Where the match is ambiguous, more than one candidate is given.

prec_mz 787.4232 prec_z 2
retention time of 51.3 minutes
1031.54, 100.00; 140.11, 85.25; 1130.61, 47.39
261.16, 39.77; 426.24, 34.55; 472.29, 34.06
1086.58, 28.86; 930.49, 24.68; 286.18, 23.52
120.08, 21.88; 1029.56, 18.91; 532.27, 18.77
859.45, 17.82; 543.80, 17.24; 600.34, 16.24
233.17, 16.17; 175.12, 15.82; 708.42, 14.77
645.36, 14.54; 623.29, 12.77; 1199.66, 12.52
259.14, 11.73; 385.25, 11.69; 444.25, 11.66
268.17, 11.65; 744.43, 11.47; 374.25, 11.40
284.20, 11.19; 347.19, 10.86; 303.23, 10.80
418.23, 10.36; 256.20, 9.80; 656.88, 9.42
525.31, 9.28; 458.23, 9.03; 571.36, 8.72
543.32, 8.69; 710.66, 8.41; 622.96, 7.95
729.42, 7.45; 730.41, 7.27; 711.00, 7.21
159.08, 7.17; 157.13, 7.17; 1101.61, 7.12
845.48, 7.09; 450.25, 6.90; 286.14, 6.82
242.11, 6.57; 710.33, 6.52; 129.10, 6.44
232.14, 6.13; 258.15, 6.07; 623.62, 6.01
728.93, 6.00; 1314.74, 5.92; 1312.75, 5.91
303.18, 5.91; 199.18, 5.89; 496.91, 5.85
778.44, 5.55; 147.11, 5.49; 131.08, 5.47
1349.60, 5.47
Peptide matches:
1. SATK(prop)VTADVINAAEK (confidence 90%)
Mods: propionylation on K4; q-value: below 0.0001; Source protein: D-3-phosphoglycerate dehydrogenase (PHGDH, O43175); Neutral mass: 1572.832 Da; Residues the ladder does not order: S1-A2, A13-E14
Peak labels:
| m/z | ion |
|---|---|
| 147.11 | y1 +K |
| 347.19 | y3 +AE |
| 418.23 | y4 +A |
| 532.27 | y5 +N |
| 645.36 | y6 +I |
| 744.43 | y7 +V |
| 859.45 | y8 +D |
| 930.49 | y9 +A |
| 1031.54 | y10 +T |
| 1130.61 | y11 +V |
| 1314.74 | y12 +K(prop) |
| 159.08 | b2 +SA |
| 444.25 | b4 +TK(prop) |
| 543.32 | b5 +V |
| 129.10 | y1-H2O |
| 258.15 | y2-H2O |
| 242.11 | b3-H2O |
| 426.24 | b4-H2O |
| 525.31 | b5-H2O |
| 131.08 | a2 |
| 286.14 | internal-ADV |

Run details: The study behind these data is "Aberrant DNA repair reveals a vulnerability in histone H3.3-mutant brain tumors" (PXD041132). Sample origin: Homo sapiens. Recorded for this sample: strain: U2OS; material: cells (histone gel bands from total extract). Protease used: trypsin. Which instrument and fragmentation? Q Exactive HF and HCD.